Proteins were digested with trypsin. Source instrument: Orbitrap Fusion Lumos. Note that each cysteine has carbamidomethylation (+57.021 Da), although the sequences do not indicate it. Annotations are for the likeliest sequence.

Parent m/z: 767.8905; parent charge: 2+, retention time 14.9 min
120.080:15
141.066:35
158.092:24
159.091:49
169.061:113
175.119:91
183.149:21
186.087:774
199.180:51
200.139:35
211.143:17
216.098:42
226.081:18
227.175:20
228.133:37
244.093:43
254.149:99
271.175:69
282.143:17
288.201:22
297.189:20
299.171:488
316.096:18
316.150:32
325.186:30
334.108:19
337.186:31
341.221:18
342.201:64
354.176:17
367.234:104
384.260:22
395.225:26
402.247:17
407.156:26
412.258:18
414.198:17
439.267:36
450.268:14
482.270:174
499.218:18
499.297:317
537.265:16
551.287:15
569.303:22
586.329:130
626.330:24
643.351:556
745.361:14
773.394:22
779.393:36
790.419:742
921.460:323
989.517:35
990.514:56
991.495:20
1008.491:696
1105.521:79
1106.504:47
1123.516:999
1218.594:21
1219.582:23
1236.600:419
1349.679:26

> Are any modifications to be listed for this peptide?
No modification to report.

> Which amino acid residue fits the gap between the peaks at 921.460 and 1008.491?
A difference of 87.031 is observed; it matches serine (S), residue mass 87.032.

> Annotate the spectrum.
{"y1": 175.12, "y2": 288.20, "y4": 402.25, "y5": 499.30, "y6": 586.33, "y7": 643.35, "y8": 790.42, "y9": 921.46, "y10": 1008.49, "y11": 1123.52, "y12": 1236.60, "y13": 1349.68, "b2": 186.09, "b3": 299.17, "b4": 412.26, "y5-17": 482.27, "y6-17": 569.30, "y7-17": 626.33, "y8-17": 773.39, "y12-18": 1218.59, "y12-17": 1219.58, "b2-17": 169.06, "b3-17": 282.14, "b4-17": 395.23, "a2": 158.09, "a3": 271.18, "a4": 384.26, "internal-LL-28": 199.18, "internal-NL-28": 200.14, "internal-LL": 227.18, "internal-NL": 228.13, "internal-DSM-18": 316.10, "internal-LDS": 316.15, "internal-PGGL": 325.19, "internal-DSM": 334.11, "internal-LLD": 342.20, "imm. F": 120.08}

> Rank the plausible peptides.
* ANLLDSMFGSPGGLR: almost certain, 99%

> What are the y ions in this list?
y1, y2, y4, y5, y6, y7, y8, y9, y10, y11, y12 and y13.

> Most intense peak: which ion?
m/z 1123.516 is labelled y11, which refers to the last 11 residues (DSMFGSPGGLR), charge 1+.